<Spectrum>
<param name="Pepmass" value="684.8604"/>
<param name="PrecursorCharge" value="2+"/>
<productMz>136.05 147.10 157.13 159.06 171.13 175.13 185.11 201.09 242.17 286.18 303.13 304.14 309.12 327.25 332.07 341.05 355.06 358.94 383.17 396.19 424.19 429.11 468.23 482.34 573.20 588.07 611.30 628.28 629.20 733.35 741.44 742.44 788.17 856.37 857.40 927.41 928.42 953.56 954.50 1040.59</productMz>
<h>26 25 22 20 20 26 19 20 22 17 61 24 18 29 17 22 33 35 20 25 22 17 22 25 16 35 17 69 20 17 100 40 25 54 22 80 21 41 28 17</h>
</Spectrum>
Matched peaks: 175.13 (y1) | 303.13 (y2) | 741.44 (y6) | 856.37 (y7) | 927.41 (y8) | 1040.59 (y9) | 242.17 (b3) | 157.13 (y1-18) | 286.18 (y2-17) | 611.30 (y5-17) | 424.19 (b5-18) | 628.28 (y5 or b7) | 742.44 (y6 isotope) | 857.40 (y7 isotope) | 928.42 (y8 isotope)
Call: SGPSLADLPIDQR
ID confidence: high
Modified residues: none; Calculated monoisotopic mass: 1367.7045 Da; Precursor error: +1.3 ppm; Share of listed intensity explained: 50%; Cleavages seen: 7 of 12; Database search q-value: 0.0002; Protein match: Methionine synthase (Tery_2492, Q111X5); Stretches of unproven order: S1-P3, L8-D11

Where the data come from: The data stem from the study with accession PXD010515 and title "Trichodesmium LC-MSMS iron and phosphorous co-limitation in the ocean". The sample comes from Trichodesmium erythraeum IMS101. Experimental condition: strain: IMS101. Protein cleavage by trypsin. The data come from Orbitrap Fusion. Fragment tolerance: 0.5 m/z.